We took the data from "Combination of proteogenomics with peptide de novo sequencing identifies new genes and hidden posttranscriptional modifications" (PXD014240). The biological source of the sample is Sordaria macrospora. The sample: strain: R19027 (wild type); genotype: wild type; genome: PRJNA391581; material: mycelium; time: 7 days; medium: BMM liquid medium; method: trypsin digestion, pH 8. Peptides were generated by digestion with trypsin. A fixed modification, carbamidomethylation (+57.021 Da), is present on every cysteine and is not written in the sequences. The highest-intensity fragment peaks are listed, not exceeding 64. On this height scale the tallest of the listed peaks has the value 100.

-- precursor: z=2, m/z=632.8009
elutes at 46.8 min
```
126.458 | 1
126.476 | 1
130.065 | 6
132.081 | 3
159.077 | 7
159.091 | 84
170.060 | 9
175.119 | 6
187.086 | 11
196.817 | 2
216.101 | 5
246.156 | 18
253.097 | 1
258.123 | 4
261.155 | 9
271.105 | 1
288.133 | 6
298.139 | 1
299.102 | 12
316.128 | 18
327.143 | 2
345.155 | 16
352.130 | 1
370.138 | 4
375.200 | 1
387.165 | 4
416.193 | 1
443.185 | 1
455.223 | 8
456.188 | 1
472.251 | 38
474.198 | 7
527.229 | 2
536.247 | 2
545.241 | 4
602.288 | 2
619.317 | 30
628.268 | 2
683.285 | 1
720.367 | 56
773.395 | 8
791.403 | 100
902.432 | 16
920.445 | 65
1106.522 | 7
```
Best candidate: SAWEATFPEAR
Conf.: very strong
Modifications: none
Formula: C57H81N15O18
Precursor mass error: -0.9 ppm
Share of listed intensity explained: 87%
Neutral mass: 1263.587 Da
Termini: one end was not made by the enzyme
Identified fragments:
```
126.458 | 1 [?]
126.476 | 1 [?]
130.065 | 6 [?]
132.081 | 3 [?]
159.077 | 7 [b2]
159.091 | 84 [imm. W]
170.060 | 9 [?]
175.119 | 6 [y1]
187.086 | 11 [?]
196.817 | 2 [?]
216.101 | 5 [?]
246.156 | 18 [y2]
253.097 | 1 [?]
258.123 | 4 [internal AW]
261.155 | 9 [?]
271.105 | 1 [?]
288.133 | 6 [internal WE-28]
298.139 | 1 [internal PEA]
299.102 | 12 [?]
316.128 | 18 [internal WE]
327.143 | 2 [b3-18]
345.155 | 16 [b3]
352.130 | 1 [?]
370.138 | 4 [?]
375.200 | 1 [y3]
387.165 | 4 [internal AWE]
416.193 | 1 [?]
443.185 | 1 [?]
455.223 | 8 [y4-17]
456.188 | 1 [b4-18]
472.251 | 38 [y4]
474.198 | 7 [b4]
527.229 | 2 [b5-18]
536.247 | 2 [?]
545.241 | 4 [?]
602.288 | 2 [y5-17]
619.317 | 30 [y5]
628.268 | 2 [b6-18]
683.285 | 1 [?]
720.367 | 56 [y6]
773.395 | 8 [y7-18]
791.403 | 100 [y7]
902.432 | 16 [y8-18]
920.445 | 65 [y8]
1106.522 | 7 [y9]
```